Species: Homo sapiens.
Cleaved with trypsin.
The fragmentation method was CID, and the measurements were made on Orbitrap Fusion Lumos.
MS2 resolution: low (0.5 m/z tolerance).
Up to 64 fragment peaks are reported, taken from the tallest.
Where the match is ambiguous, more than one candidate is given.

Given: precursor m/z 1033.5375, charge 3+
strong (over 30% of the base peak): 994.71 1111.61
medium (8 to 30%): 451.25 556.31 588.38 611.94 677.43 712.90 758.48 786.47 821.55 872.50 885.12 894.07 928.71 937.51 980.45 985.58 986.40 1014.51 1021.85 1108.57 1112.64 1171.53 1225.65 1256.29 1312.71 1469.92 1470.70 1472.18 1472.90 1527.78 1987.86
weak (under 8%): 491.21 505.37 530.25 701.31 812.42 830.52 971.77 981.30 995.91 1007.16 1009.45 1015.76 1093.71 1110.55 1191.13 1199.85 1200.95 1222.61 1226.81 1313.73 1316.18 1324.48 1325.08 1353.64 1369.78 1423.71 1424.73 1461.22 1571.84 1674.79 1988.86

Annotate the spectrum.
451.25,y1
588.38,y2
701.31,y3
830.52,y4
1014.51,y6
1111.61,y7
556.31,y7 2+
1225.65,y8
1312.71,y9
1527.78,y11
1674.79,y12
1171.53,y19 2+
530.25,b3
758.48,b5
872.50,b7
1009.45,b8
505.37,b8 2+
1108.57,b9
1222.61,b10
611.94,b10 2+
1353.64,b11
677.43,b11 2+
1424.73,b12
712.90,b12 2+
1571.84,b13
786.47,b13 2+
894.07,b15 2+
937.51,b16 2+
1987.86,b17
994.71,b17 2+
1256.29,b22 2+
1325.08,b23 2+
812.42,y4-H2O
1093.71,y7-H2O
1423.71,y10-NH3
885.12,b15-H2O 2+
928.71,b16-H2O 2+
985.58,b17-H2O 2+
1112.64,y7 M+1
1226.81,y8 M+1
1313.73,y9 M+1
1988.86,b17 M+1

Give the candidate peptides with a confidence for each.
[TMTpro]-GPAVEGGHVNMAFSQSNPPSELHK[TMTpro] - 99%

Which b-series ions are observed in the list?
b3, b5, b7, b8, b9, b10, b11, b12, b13, b15, b16, b17, b22 and b23.

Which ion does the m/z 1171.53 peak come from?
Ion: y19 2+. m/z: 1171.53. Corresponds to the last 19 residues (GGHVNMAFSQSNPPSELHK), charge 2+.